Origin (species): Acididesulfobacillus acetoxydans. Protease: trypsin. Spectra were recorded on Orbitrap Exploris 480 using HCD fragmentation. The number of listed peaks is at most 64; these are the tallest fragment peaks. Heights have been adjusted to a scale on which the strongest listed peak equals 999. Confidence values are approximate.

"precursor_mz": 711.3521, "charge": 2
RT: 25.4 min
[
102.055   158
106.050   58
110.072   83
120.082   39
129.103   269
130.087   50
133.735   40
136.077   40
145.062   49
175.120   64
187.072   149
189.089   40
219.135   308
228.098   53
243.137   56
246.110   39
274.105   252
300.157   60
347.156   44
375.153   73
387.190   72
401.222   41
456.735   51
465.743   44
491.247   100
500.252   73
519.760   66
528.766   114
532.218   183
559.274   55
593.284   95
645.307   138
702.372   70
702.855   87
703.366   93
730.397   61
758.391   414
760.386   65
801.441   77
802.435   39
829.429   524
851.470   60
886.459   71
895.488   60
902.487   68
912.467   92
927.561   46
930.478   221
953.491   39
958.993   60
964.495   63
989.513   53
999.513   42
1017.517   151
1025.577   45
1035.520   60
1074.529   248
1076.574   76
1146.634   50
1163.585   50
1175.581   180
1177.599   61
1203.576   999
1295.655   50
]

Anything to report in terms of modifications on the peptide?
No modifications to list.

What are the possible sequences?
{"MREDLLATSGELS": "99%"}

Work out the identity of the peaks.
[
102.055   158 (imm. E)
106.050   58 (y1)
110.072   83 (none)
120.082   39 (none)
129.103   269 (none)
130.087   50 (none)
133.735   40 (none)
136.077   40 (none)
145.062   49 (internal SG)
175.120   64 (none)
187.072   149 (internal GE)
189.089   40 (internal TS)
219.135   308 (y2)
228.098   53 (internal TSG-H2O)
243.137   56 (internal EL)
246.110   39 (internal TSG)
274.105   252 (internal SGE)
300.157   60 (internal GEL)
347.156   44 (none)
375.153   73 (internal TSGE)
387.190   72 (y4-H2O)
401.222   41 (none)
456.735   51 (b8-H2O++)
465.743   44 (b8++)
491.247   100 (none)
500.252   73 (b9-H2O++)
519.760   66 (none)
528.766   114 (b10-H2O++)
532.218   183 (b4)
559.274   55 (none)
593.284   95 (y6)
645.307   138 (b5)
702.372   70 (none)
702.855   87 (none)
703.366   93 (none)
730.397   61 (a6)
758.391   414 (b6)
760.386   65 (none)
801.441   77 (none)
802.435   39 (none)
829.429   524 (b7)
851.470   60 (none)
886.459   71 (none)
895.488   60 (none)
902.487   68 (a8)
912.467   92 (b8-H2O)
927.561   46 (none)
930.478   221 (b8)
953.491   39 (none)
958.993   60 (none)
964.495   63 (none)
989.513   53 (a9)
999.513   42 (none)
1017.517   151 (b9)
1025.577   45 (none)
1035.520   60 (none)
1074.529   248 (b10)
1076.574   76 (none)
1146.634   50 (none)
1163.585   50 (none)
1175.581   180 (a11)
1177.599   61 (none)
1203.576   999 (b11)
1295.655   50 (none)
]

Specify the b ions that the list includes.
b4, b5, b6, b7, b8, b9, b10 and b11.